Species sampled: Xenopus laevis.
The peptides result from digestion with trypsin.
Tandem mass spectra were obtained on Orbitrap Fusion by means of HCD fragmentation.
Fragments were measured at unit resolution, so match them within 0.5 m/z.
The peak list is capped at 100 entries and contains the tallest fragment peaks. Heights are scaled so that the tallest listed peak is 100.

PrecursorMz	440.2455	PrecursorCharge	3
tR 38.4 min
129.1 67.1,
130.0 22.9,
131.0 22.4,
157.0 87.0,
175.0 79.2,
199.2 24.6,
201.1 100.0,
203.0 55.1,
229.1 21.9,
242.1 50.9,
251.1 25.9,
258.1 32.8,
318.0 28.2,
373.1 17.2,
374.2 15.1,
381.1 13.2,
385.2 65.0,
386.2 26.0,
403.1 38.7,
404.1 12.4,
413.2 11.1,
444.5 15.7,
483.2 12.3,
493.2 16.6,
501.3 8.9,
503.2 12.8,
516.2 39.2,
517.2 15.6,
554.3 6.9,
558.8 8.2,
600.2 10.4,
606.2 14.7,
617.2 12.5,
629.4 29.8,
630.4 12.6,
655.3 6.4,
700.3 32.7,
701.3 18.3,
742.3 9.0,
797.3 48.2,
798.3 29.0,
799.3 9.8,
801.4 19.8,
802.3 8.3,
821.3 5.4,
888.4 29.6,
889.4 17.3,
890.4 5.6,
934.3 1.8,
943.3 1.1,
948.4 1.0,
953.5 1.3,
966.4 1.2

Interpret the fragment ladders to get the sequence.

The neutral mass is 1317.715 Da for the 3+ precursor at m/z 440.2455.

y series, C-terminal end first, starting from the mass of water plus a proton (19.018):
y? 403.1: +384.1 = a gap of unknown composition
y? 516.2: +113.1 = L/I
y? 629.4: +113.2 = L/I
y? 700.3: +70.9 = A
y? 801.4: +101.1 = T
y? 888.4: +87.0 = S
Spacing between the final y ion and MH+: 430.3 = a gap of unknown composition

b ions in order from the N-terminus, measured from a proton (1.007):
b2 203.0: +202.0 = tentatively A + M, or C + V, or D + S, or T + T, order unknown
b3 318.0: +115.0 = D

The complement of y 888.4 lies 113.3 from b 318.0: L/I

These steps get as far as [202.0]DLSTALL[384.1], leaving the gaps open. Read L as L or I.

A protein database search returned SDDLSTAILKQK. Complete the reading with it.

Gap 202.0 -> SD (202.059)
Gap 384.1 -> KQK (384.249)
Calculated mass 1317.714 Da; observed 1317.715 Da.

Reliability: 99%
Peak annotations: 129.1 -> y1-H2O | 175.0 -> a2 | 203.0 -> b2 | 258.1 -> y2-NH3 | 318.0 -> b3 | 373.1 -> y10³⁺ | 385.2 -> y3-H2O | 403.1 -> y3 | 404.1 -> y3 iso1 | 501.3 -> y9²⁺ | 516.2 -> y4 | 517.2 -> y4 iso1 | 558.8 -> y10²⁺ | 629.4 -> y5 | 630.4 -> y5 iso1 | 700.3 -> y6 | 701.3 -> y6 iso1 | 801.4 -> y7 | 802.3 -> y7 iso1 | 888.4 -> y8 | 889.4 -> y8 iso1